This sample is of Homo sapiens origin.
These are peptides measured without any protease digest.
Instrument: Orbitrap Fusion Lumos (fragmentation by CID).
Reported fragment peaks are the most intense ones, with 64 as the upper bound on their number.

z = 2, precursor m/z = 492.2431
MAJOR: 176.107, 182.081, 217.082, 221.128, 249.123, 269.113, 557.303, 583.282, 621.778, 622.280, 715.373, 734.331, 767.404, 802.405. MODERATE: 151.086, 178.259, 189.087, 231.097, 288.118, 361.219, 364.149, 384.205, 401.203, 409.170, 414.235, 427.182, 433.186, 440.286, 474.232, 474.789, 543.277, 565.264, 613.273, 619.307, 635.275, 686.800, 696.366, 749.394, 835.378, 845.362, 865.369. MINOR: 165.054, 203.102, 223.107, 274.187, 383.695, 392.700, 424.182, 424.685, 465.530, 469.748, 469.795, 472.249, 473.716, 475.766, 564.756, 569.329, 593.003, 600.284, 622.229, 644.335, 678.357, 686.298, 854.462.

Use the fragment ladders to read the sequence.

Converting the precursor at m/z 492.2431 (2+) to neutral mass gives 982.472 Da.

y ions read from the C-terminal end; the starting point is water plus a proton (19.018):
y1 182.081: +163.063 = Y
y2 269.113: +87.032 = S
y4 427.182: +158.069 = perhaps A + S, or G + T (order unknown)
y5 583.282: +156.100 = R
y6 696.366: +113.084 = L/I
y7 767.404: +71.038 = A
From the last y ion to the whole peptide (MH+): 216.07 = perhaps C + L/I, or D + T, or E + S (order unknown)

From the N-terminus, the b series, with one proton (1.007) as its origin:
b2 217.082: +216.075 = perhaps C + L/I, or D + T, or E + S (order unknown)
b3 288.118: +71.036 = A
b4 401.203: +113.085 = L/I
b5 557.303: +156.100 = R
b6 644.335: +87.032 = S
b7 715.373: +71.038 = A
b8 802.405: +87.032 = S
MH+ - H2O - last b ion: 163.06 = Y

What the steps support is {216.075}ALRSASY; they leave the rest open. Mass does not tell L from I, so L stands for either.

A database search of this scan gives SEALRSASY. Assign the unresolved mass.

Gap 216.075 -> SE (216.075)
Calculated mass 982.472 Da; observed 982.472 Da.

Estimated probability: 99%
Assigned peaks: 182.08 is y1, 269.11 is y2, 427.18 is y4, 583.28 is y5, 696.37 is y6, 767.40 is y7, 384.21 is y7²⁺, 217.08 is b2, 288.12 is b3, 401.20 is b4, 557.30 is b5, 644.34 is b6, 715.37 is b7, 802.41 is b8, 409.17 is y4-H2O, 678.36 is y6-H2O, 749.39 is y7-H2O, 392.70 is b8-H2O²⁺, 189.09 is a2